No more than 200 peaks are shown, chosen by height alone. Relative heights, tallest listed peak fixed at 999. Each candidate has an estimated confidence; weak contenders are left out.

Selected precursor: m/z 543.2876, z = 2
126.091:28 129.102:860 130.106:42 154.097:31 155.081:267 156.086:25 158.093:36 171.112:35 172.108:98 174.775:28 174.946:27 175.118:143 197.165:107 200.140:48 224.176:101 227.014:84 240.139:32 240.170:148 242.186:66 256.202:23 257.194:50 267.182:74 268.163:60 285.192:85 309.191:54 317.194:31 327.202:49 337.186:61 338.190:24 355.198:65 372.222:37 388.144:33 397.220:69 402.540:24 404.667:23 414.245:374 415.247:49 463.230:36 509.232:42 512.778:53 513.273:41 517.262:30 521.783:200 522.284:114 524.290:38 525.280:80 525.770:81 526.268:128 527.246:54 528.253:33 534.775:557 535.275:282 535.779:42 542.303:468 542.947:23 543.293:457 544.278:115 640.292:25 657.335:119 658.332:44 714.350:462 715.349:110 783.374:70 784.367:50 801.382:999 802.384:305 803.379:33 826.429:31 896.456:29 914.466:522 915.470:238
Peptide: [Carbamyl]-KLSGDQPAAR, 90%
PTMs: carbamylation on the N-terminus
Molecular formula: C44H76N16O16
Precursor error: -1.7 ppm
Share of listed intensity explained: 55%
Bonds covered: 7 of 9
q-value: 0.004
Protein: Treacle protein (TCOF1, Q13428)
Position in protein: 1348-1357
Residues the ladder does not order: D5-Q6
Ion assignments:
158.093,y1-NH3
172.108,b1
175.118,y1
257.194,a2
267.182,b2-H2O
268.163,b2-NH3
285.192,b2
317.194,y3
355.198,b3-NH3
372.222,b3
388.144,int. SGDQ
397.220,y4-NH3
414.245,y4
415.247,y4+i
525.280,y5-NH3
527.246,b5-NH3
528.253,b5-NH3+i
534.775,precursor-NH3(2+)
535.275,precursor-NH3(2+)+i
535.779,precursor-NH3(2+)+2i
657.335,y6
714.350,y7
715.349,y7+i
783.374,y8-H2O
801.382,y8
802.384,y8+i
896.456,y9-H2O
914.466,y9
915.470,y9+i

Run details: Source organism: Homo sapiens. Sample conditions: treatment: bait: KAT6A-P300 fusion. The proteins underwent trypsin digestion. Setup: Orbitrap Exploris 480, HCD.